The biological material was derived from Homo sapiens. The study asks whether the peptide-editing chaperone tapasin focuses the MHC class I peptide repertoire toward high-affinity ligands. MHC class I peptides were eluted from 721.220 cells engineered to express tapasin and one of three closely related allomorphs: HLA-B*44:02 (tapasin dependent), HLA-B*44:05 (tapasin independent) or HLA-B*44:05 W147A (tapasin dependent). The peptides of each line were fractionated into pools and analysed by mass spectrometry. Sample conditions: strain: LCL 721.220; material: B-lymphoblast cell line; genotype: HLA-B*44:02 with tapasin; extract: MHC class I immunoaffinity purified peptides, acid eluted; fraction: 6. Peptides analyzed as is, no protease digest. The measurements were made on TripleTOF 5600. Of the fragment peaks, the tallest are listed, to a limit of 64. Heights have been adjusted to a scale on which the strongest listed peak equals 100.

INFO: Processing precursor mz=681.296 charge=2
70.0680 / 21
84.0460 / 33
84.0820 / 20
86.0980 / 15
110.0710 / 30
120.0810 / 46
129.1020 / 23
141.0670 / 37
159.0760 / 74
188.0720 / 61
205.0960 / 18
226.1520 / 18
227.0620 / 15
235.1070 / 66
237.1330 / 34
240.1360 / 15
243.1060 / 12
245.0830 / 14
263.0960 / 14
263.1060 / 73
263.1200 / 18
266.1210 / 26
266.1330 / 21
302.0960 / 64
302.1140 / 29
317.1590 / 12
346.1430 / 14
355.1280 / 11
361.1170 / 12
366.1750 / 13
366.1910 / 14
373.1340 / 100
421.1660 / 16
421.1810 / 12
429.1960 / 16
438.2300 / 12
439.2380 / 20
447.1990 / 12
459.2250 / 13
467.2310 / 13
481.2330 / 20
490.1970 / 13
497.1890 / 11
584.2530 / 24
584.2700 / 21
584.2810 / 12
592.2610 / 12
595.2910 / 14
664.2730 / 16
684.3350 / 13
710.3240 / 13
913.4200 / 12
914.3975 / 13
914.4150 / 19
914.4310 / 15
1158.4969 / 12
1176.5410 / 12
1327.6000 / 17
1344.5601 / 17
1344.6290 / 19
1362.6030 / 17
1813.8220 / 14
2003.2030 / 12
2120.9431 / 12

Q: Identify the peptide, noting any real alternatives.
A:
* GEDFTEVHQNW 99%

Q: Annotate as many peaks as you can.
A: immonium H = 110.0710, immonium F = 120.0810, a2+ = 159.0760, y1+ = 205.0960, b3+ = 302.0960, y2-NH3+ = 302.1140, int(EVH) = 366.1750, y3+ = 447.1990, y4+ = 584.2530, y7+ = 913.4200

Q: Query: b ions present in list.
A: b3.

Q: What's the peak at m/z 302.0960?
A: m/z 302.0960 represents b3+, namely the first 3 residues (GED), charge 1+.

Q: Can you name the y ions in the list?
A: y1, y3, y4 and y7.